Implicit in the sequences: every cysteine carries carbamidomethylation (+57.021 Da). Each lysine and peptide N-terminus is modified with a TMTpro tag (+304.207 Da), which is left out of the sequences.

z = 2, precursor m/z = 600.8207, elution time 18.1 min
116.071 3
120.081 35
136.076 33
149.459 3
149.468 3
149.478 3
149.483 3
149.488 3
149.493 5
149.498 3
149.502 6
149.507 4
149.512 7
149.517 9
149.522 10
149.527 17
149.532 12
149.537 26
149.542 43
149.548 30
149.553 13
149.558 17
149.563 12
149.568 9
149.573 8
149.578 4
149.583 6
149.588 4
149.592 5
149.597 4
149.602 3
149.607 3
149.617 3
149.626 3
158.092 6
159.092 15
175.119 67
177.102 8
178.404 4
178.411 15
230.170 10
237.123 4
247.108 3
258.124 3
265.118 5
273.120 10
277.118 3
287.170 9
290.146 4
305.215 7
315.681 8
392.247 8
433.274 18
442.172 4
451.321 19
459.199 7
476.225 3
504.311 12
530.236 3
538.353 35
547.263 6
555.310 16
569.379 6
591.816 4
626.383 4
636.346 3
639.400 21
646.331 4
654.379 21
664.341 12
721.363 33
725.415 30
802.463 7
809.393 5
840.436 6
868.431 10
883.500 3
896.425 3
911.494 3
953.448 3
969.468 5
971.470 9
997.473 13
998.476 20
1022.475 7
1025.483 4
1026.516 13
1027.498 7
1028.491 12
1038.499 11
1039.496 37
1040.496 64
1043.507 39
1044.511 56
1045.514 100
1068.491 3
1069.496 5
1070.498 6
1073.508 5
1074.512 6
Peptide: SYVAWDR - 99%
Error: +0.7 ppm
Explained intensity: 22%
Source protein: DNA-dependent protein kinase catalytic subunit (PRKDC, P78527)
Residues: 882-888
Taxon: Homo sapiens
Neutral mass: 1199.627 Da
Peak labels: 136.076 Y immonium; 158.092 y_1-NH3; 159.092 W immonium; 175.119 y_1; 273.120 y_2-NH3; 290.146 y_2; 305.215 cleaved tag; 392.247 b_1; 459.199 y_3-NH3; 476.225 y_3; 530.236 y_4-NH3; 547.263 y_4; 555.310 b_2; 591.816 prec-H2O++; 626.383 a_3; 646.331 y_5; 654.379 b_3; 725.415 b_4; 809.393 y_6; 883.500 a_5; 911.494 b_5; 1026.516 b_6

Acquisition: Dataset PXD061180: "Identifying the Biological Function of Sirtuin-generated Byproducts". Material from Homo sapiens was analysed. Conditions of this sample: strain: HCT116; material: cell lysate; extract: soluble fraction after 48-58 °C heat gradient; multiplexed treatments: water control, O-acetyl-ADP-ribose, ADP-ribose, nicotinamide, NAD, AMP (1 mM each). Proteins were digested with trypsin. Measured on Orbitrap Fusion Lumos (HCD).